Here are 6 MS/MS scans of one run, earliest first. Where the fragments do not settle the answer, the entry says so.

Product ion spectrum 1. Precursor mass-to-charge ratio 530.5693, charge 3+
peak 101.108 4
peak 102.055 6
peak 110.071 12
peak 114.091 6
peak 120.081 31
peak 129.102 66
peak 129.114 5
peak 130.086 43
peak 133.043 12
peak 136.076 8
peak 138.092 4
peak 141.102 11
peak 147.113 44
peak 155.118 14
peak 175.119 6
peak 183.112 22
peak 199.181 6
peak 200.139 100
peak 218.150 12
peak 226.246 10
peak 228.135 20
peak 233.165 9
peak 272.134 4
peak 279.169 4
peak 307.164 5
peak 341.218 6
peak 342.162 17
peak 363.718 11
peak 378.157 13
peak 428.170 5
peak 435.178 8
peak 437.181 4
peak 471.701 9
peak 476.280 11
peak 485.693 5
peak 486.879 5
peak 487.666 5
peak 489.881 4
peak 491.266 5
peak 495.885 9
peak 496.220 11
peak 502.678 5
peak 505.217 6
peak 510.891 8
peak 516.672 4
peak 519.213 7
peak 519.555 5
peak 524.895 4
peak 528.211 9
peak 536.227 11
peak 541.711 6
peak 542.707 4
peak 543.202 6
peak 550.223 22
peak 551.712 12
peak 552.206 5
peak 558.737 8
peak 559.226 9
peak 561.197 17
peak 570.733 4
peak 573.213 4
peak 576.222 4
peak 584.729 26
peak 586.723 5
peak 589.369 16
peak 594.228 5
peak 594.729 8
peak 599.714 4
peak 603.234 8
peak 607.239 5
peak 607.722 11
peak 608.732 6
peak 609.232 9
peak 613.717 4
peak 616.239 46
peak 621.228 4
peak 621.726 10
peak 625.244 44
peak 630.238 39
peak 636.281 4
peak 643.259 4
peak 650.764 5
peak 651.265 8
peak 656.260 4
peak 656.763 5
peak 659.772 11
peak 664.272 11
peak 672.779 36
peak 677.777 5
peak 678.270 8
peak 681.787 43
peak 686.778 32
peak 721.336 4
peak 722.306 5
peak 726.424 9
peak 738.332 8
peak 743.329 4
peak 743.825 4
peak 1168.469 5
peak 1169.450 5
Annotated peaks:
m/z 101.108: imm K
m/z 102.055: imm E
m/z 120.081: imm F
m/z 129.102: y1-H2O
m/z 130.086: y1-NH3
m/z 133.043: imm C(cam)
m/z 147.113: y1
m/z 200.139: a2
m/z 218.150: y2
m/z 228.135: b2
m/z 341.218: b3
m/z 491.266: y4
m/z 524.895: precursor-NH3^3
m/z 542.707: y9-H2O^2
m/z 543.202: y9-NH3^2
m/z 551.712: y9^2
m/z 616.239: y10-H2O^2
m/z 625.244: y10^2
m/z 672.779: y11-H2O^2
m/z 681.787: y11^2
m/z 738.332: y12^2
Candidate peptides: {"NLLFNDNTEC[Carbamidomethyl]LAK + a calcium ion in place of two protons (+37.947 Da) (site open)": "90%"}

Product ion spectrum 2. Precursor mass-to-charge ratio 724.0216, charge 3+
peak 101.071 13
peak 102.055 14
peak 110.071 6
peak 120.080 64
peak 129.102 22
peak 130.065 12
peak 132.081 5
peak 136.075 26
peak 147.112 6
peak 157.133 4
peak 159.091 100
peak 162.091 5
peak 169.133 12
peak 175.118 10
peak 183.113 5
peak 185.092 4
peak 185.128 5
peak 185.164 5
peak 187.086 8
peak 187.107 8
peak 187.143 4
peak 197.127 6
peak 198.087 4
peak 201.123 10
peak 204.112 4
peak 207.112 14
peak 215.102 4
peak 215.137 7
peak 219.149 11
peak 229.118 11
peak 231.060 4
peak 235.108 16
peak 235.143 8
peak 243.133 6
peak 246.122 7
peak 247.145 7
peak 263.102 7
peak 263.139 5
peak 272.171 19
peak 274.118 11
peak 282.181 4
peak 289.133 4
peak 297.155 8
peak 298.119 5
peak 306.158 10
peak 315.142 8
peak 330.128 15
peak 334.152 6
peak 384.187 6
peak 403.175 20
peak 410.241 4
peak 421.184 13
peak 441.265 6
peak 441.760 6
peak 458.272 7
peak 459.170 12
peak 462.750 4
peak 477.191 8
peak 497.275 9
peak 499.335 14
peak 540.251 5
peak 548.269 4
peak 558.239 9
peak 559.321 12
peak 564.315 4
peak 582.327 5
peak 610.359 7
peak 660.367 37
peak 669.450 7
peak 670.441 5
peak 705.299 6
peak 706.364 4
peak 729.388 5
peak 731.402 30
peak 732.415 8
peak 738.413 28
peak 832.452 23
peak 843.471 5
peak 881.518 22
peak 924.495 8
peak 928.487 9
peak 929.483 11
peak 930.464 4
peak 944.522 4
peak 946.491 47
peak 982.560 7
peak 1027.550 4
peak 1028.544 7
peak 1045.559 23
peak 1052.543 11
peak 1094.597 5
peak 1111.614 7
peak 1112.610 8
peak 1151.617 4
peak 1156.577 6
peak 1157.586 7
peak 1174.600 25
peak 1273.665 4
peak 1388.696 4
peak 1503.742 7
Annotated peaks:
m/z 102.055: imm E
m/z 120.080: imm F
m/z 159.091: imm W
m/z 175.118: y1
m/z 187.107: int(VD-CO)
m/z 201.123: int(VE-CO)
m/z 207.112: a2
m/z 215.102: int(VD)
m/z 219.149: int(FV-CO)
m/z 229.118: int(VE)
m/z 231.060: int(DD)
m/z 235.108: b2
m/z 246.122: int(SW-CO)
m/z 247.145: int(FV)
m/z 272.171: y2
m/z 274.118: int(SW)
m/z 306.158: int(WF-CO)
m/z 330.128: int(VDD)
m/z 334.152: int(WF)
m/z 403.175: b3-H2O
m/z 421.184: b3
m/z 458.272: y3
m/z 459.170: int(DDVE)
m/z 559.321: y4
m/z 660.367: y5
m/z 731.402: y6
m/z 832.452: y7
m/z 928.487: y8-H2O
m/z 929.483: y8-NH3
m/z 946.491: y8
m/z 1027.550: y9-H2O
m/z 1028.544: y9-NH3
m/z 1045.559: y9
m/z 1156.577: y10-H2O
m/z 1157.586: y10-NH3
m/z 1174.600: y10
m/z 1273.665: y11
m/z 1388.696: y12
m/z 1503.742: y13
Candidate peptides: {"FSWFVDDVEVNTATTK[Carboxymethyl]PR": "75%"}

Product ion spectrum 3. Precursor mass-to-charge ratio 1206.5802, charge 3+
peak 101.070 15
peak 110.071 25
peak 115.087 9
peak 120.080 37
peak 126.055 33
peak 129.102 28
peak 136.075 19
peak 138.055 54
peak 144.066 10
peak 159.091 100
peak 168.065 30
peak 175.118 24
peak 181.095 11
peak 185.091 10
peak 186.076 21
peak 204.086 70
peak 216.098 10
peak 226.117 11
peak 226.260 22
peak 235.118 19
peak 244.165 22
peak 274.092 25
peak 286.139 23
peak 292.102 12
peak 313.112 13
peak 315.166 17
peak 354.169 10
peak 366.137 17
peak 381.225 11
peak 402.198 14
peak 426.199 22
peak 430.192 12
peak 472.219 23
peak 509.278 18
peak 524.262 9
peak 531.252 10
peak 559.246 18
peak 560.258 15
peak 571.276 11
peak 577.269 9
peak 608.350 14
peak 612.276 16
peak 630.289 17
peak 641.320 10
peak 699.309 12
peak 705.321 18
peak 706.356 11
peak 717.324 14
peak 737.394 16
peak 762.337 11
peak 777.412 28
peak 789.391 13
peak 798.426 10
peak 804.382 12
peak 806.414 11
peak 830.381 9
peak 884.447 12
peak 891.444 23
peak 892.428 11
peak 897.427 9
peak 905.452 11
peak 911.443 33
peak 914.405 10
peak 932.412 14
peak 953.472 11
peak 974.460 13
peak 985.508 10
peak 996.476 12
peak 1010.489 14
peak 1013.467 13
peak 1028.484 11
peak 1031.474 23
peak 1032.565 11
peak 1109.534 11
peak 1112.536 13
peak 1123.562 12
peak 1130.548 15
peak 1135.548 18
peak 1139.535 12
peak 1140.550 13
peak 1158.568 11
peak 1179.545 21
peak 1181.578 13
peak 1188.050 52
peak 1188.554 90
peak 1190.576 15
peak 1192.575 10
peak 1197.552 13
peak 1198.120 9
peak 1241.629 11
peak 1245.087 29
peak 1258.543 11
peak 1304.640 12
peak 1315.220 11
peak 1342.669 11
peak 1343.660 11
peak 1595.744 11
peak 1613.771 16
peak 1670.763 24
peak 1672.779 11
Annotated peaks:
m/z 101.070: imm Q
m/z 110.071: imm H
m/z 120.080: imm F
m/z 129.102: y1-H2O
m/z 136.075: imm Y
m/z 159.091: imm W
m/z 244.165: y2
m/z 286.139: b3
m/z 315.166: int(SQV)
m/z 381.225: y3
m/z 402.198: int(SSQV)
m/z 430.192: int(PSSSA)
m/z 472.219: b4
m/z 509.278: y4
m/z 531.252: a5
m/z 559.246: b5
m/z 608.350: y5
m/z 612.276: b6-H2O
m/z 630.289: b6
m/z 699.309: b7-H2O
m/z 717.324: b7
m/z 737.394: y6
m/z 911.443: y7
m/z 914.405: b9-H2O
m/z 932.412: b9
m/z 1010.489: y8
m/z 1013.467: b10-H2O
m/z 1031.474: b10
m/z 1112.536: b11-H2O
m/z 1130.548: b11
m/z 1139.535: y20^2
m/z 1179.545: y21-NH3^2
m/z 1188.050: y21^2
m/z 1188.554: y21^2 iso1
m/z 1343.660: y24^2
m/z 1595.744: y13-H2O
m/z 1613.771: y13
m/z 1670.763: y14
Candidate peptides: {"DGLWSASSQVVLPSSSAFQGPDDYLVC[Propionamide]EVQHPK": "90%"}

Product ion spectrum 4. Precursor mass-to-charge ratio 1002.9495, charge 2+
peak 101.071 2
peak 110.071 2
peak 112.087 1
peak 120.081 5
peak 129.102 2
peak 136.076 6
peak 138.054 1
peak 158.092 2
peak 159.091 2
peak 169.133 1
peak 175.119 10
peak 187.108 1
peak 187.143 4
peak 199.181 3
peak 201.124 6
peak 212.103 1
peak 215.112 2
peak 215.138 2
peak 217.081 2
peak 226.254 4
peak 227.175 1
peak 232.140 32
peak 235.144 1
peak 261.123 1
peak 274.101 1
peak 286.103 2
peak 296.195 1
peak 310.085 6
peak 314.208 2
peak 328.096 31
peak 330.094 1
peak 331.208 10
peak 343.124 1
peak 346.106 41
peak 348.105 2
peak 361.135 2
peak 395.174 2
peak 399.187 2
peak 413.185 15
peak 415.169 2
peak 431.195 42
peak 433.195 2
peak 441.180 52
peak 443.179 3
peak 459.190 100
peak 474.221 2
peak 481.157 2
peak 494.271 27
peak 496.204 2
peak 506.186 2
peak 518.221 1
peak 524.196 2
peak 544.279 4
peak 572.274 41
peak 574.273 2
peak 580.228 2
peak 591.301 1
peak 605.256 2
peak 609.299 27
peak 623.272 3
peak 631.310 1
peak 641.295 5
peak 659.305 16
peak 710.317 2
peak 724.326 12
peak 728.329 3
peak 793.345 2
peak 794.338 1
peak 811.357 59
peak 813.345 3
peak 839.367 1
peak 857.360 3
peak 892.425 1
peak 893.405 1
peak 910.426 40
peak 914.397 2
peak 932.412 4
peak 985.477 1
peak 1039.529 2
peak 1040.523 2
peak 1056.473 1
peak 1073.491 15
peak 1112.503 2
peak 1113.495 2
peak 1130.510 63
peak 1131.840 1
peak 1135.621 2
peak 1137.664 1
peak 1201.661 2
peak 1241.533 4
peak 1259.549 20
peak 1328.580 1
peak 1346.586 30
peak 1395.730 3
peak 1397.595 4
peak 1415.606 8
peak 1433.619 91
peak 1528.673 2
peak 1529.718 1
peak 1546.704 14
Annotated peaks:
m/z 112.087: imm R-NH3
m/z 136.076: imm Y
m/z 158.092: y1-NH3
m/z 175.119: y1
m/z 187.108: int(VS)
m/z 187.143: int(TL-CO)
m/z 199.181: int(LI-CO)
m/z 201.124: int(IS)
m/z 215.112: y2-NH3
m/z 215.138: int(TL)
m/z 217.081: int(SE)
m/z 227.175: int(LI)
m/z 232.140: y2
m/z 274.101: int(SEG)
m/z 296.195: int(LIS-H2O)
m/z 314.208: int(LIS)
m/z 328.096: b3-H2O
m/z 331.208: y3
m/z 346.106: b3
m/z 361.135: int(SSEG)
m/z 431.195: a4
m/z 441.180: b4-H2O
m/z 459.190: b4
m/z 481.157: int(SDDY)
m/z 494.271: y4
m/z 544.279: a5
m/z 572.274: b5
m/z 609.299: y5
m/z 631.310: a6
m/z 641.295: b6-H2O
m/z 659.305: b6
m/z 724.326: y6
m/z 728.329: b7-H2O
m/z 793.345: y7-H2O
m/z 794.338: y7-NH3
m/z 811.357: y7
m/z 893.405: y8-NH3
m/z 910.426: y8
m/z 914.397: b9-H2O
m/z 1073.491: y9
m/z 1112.503: y10-H2O
m/z 1130.510: y10
m/z 1241.533: y11-H2O
m/z 1259.549: y11
m/z 1328.580: y12-H2O
m/z 1346.586: y12
m/z 1415.606: y13-H2O
m/z 1433.619: y13
m/z 1546.704: y14
Candidate peptides: {"C[Pyro-carbamidomethyl]TTLISSEGYVSDDYVGR": "70%"}

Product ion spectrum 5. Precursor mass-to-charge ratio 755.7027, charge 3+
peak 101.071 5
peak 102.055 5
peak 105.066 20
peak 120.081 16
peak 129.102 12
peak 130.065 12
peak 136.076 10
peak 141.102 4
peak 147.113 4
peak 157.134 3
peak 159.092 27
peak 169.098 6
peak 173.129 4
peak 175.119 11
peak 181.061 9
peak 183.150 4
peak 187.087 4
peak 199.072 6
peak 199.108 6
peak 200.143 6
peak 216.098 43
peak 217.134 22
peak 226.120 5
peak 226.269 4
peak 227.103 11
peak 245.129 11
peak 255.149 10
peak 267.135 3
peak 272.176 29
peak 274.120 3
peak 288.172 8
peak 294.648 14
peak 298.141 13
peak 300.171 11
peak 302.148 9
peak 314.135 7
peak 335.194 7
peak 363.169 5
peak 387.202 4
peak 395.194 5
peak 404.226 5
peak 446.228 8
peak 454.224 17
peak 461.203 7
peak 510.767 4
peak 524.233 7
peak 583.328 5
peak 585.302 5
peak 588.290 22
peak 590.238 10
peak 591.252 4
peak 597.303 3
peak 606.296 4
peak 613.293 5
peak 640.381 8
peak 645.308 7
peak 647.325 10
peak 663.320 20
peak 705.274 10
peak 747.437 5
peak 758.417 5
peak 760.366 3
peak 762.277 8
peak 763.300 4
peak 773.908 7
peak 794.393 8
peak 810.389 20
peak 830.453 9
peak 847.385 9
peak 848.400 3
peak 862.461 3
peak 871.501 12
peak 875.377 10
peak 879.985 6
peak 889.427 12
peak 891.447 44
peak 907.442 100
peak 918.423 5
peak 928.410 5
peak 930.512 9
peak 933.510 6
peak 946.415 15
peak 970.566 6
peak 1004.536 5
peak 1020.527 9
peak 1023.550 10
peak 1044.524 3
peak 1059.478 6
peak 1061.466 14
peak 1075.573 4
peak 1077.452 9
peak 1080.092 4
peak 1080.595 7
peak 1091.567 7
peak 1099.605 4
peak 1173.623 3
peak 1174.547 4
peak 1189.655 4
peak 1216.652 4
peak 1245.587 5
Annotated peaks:
m/z 101.071: imm Q
m/z 102.055: imm E
m/z 120.081: imm F
m/z 136.076: imm Y
m/z 159.092: imm W
m/z 175.119: y1
m/z 272.176: a2
m/z 294.648: y4-H2O^2
m/z 298.141: int(PAE)
m/z 300.171: b2
m/z 302.148: int(PFG)
m/z 387.202: y3-NH3
m/z 404.226: y3
m/z 454.224: y7^2
m/z 461.203: int(PAEY)
m/z 510.767: y8^2
m/z 588.290: y4-H2O
m/z 597.303: b5
m/z 606.296: y4
m/z 645.308: y5-H2O
m/z 663.320: y5
m/z 705.274: int(PAEYED)
m/z 760.366: b6
m/z 810.389: y6
m/z 907.442: y7
m/z 1020.527: y8
m/z 1061.466: b9
m/z 1091.567: y9
m/z 1174.547: b10
m/z 1245.587: b11
Candidate peptides: {"WLPAEYEDGLALPFGW[Oxidation]TQR": "75%"}

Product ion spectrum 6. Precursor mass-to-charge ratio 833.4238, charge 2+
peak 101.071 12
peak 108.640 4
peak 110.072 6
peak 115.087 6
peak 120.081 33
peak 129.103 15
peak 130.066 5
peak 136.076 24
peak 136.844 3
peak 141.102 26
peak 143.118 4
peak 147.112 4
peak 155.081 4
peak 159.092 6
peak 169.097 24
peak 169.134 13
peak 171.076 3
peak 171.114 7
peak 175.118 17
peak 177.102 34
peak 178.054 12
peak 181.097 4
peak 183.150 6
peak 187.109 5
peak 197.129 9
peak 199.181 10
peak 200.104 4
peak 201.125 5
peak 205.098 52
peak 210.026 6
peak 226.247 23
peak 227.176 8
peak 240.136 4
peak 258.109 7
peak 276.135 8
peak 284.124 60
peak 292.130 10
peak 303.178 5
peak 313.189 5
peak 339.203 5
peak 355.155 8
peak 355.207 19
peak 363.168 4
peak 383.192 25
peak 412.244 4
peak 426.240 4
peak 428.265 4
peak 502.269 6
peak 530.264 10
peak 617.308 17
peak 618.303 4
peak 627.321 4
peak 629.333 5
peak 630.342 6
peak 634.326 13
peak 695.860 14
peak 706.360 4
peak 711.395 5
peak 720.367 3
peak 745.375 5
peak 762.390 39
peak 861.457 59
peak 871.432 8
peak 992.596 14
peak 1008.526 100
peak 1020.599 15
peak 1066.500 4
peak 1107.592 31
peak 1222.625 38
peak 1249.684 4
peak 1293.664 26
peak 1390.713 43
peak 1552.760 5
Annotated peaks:
m/z 101.071: imm Q
m/z 120.081: imm F
m/z 141.102: int(AP-CO)
m/z 159.092: imm W
m/z 169.097: int(AP)
m/z 175.118: y1
m/z 177.102: a2
m/z 205.098: b2
m/z 240.136: int(APA)
m/z 276.135: b3
m/z 284.124: int(PAD)
m/z 303.178: y2
m/z 383.192: int(PADV)
m/z 530.264: int(PADVF)
m/z 617.308: y4-NH3
m/z 629.333: int(PADVFV)
m/z 634.326: y4
m/z 695.860: y11^2
m/z 762.390: y5
m/z 861.457: y6
m/z 1008.526: y7
m/z 1107.592: y8
m/z 1222.625: y9
m/z 1293.664: y10
m/z 1390.713: y11
Candidate peptides: {"GFAPADVFVQW[Dioxidation]LQR": "90%"}

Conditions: Protease: trypsin. Instrument | Orbitrap Exploris 480.